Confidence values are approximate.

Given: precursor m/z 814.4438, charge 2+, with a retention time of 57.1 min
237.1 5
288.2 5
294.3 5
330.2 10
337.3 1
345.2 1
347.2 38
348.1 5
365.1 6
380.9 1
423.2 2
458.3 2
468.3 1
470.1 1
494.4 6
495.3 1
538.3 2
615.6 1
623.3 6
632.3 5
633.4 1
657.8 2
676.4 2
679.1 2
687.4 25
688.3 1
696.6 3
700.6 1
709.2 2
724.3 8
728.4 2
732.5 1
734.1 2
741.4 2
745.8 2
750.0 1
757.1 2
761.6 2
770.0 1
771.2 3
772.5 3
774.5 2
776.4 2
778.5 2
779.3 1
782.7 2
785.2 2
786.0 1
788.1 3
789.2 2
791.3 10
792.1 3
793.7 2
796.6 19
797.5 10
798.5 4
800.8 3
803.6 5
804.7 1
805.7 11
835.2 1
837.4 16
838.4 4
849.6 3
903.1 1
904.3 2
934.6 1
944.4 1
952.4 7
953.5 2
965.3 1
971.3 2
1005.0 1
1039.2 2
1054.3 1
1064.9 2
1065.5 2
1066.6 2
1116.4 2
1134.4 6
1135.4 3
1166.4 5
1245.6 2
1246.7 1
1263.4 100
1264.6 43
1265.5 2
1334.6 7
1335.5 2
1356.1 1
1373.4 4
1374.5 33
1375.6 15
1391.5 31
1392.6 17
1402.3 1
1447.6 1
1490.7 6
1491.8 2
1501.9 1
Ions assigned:
1263.4 → y11
1264.6 → y11 isotope
347.2 → b3-H2O
1391.5 → y12
687.4 → y12-H2O²⁺
1392.6 → y12 isotope
837.4 → y7
805.7 → prec-H2O²⁺
791.3 → b7
724.3 → y6
952.4 → y8
1334.6 → b12
1134.4 → b10
365.1 → b3
623.3 → y5
494.4 → y4
1490.7 → y13
294.3 → y2
237.1 → b2
1166.4 → y10
632.3 → y11²⁺
838.4 → y7 isotope
792.1 → b7 isotope
1135.4 → b10 isotope
696.6 → y12²⁺
676.4 → b6
1335.5 → b12 isotope
774.5 → b7-NH3
1491.8 → y13 isotope
953.5 → y8 isotope
495.3 → y4 isotope
Best hit: HVQPTLDLTEAELR[+6.0201]
Posterior probability: 0.99
Chemical formula: C64[13C]6H116N20O24
Calculated monoisotopic mass: 1626.8673 Da
Cleavages seen: 10 of 13
Protein match: Chondroitin sulfate proteoglycan 4 (Cspg4, Q8VHY0)
Position in protein: 452-465

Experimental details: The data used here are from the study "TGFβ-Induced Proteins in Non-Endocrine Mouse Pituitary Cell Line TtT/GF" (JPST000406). Source organism: Mus musculus. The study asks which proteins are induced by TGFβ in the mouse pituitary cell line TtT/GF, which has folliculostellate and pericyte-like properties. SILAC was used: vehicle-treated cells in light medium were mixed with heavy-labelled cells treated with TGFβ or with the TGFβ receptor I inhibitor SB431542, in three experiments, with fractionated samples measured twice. Sample conditions: strain: TtT/GF; material: cultured cells; silac mix: vehicle (light) and SB431542 TGFβ receptor I inhibitor (heavy); fraction: fraction 5. Proteolysis: trypsin. Instrument of acquisition: LTQ Orbitrap. Fragment masses are of low resolution, good to about 0.5 m/z.